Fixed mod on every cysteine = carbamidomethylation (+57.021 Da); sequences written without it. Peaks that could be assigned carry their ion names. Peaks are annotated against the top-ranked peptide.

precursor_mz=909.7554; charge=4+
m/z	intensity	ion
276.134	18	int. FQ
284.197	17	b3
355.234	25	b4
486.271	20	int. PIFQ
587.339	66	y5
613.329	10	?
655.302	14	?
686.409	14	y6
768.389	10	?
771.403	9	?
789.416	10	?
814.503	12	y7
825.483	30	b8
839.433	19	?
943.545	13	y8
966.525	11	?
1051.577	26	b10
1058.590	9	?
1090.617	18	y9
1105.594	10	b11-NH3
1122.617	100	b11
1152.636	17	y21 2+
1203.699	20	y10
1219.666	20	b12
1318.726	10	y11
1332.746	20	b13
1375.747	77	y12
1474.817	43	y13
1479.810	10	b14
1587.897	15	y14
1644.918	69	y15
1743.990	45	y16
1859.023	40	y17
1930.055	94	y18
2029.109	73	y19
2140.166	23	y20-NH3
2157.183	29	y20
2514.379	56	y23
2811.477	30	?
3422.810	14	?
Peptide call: VIAAINKDPEAPIFQVADVGLVGDLFEKVPELTK
Estimated confidence: confident
Lower-ranked matches: none
Calculated monoisotopic mass: 3634.9862 Da; Intensity explained: 88%; Backbone bonds with an ion: 23 of 33; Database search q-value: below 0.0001; Neutral mass: 3634.992 Da

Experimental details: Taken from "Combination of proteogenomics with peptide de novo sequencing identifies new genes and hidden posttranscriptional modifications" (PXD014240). Taxon: Sordaria macrospora. Sample details: strain: R19027 (wild type); genotype: wild type; genome: PRJNA391581; material: mycelium; time: 7 days; medium: BMM liquid medium; method: trypsin digestion, pH 8. Proteins were cut into peptides with trypsin.